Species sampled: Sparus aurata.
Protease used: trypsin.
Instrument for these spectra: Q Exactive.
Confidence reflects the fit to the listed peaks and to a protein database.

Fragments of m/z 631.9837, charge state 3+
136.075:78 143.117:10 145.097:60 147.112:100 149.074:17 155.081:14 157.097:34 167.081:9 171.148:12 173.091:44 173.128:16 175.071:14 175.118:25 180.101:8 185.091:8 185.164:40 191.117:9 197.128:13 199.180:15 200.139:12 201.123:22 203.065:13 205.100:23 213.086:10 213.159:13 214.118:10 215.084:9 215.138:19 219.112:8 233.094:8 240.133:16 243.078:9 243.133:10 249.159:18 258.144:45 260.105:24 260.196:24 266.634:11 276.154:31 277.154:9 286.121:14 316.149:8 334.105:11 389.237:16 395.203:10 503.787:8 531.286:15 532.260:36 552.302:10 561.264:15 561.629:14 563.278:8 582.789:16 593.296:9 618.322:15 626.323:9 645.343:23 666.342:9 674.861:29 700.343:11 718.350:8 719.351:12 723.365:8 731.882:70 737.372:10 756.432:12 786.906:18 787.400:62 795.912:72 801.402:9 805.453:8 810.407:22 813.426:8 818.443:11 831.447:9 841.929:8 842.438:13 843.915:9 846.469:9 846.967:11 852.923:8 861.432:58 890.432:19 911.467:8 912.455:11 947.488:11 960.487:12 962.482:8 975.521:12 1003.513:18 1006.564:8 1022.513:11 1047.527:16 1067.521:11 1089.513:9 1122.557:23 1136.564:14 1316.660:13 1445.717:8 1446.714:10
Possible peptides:
* ATMQNLNDRLANYLEK, probable
PTMs: none
Chemical formula: C80H132N24O27S
Calculated mass: 1892.9414 Da
Share of listed intensity explained: 49%
Taxon: Sparus aurata
Precursor neutral mass: 1892.929 Da
Fragment assignments: 136.075 (Imm-Y), 145.097 (a2), 147.112 (y1), 155.081 (b2-18), 173.091 (b2), 205.100 (internal TM-28), 215.084 (internal TM-18), 215.138 (internal LE-28), 233.094 (internal TM), 243.133 (internal LE), 249.159 (internal YL-28), 258.144 (y2-18), 260.105 (internal MQ), 276.154 (y2), 277.154 (internal YL), 286.121 (b3-18), 389.237 (y3), 503.787 (y8^2+), 552.302 (y4), 618.322 (y10^2+), 666.342 (y5), 674.861 (y11^2+), 723.365 (y12-17^2+), 731.882 (y12^2+), 786.906 (y13-18^2+), 787.400 (y13-17^2+), 795.912 (y13^2+), 852.923 (y14-17^2+), 861.432 (y14^2+), 1006.564 (y8)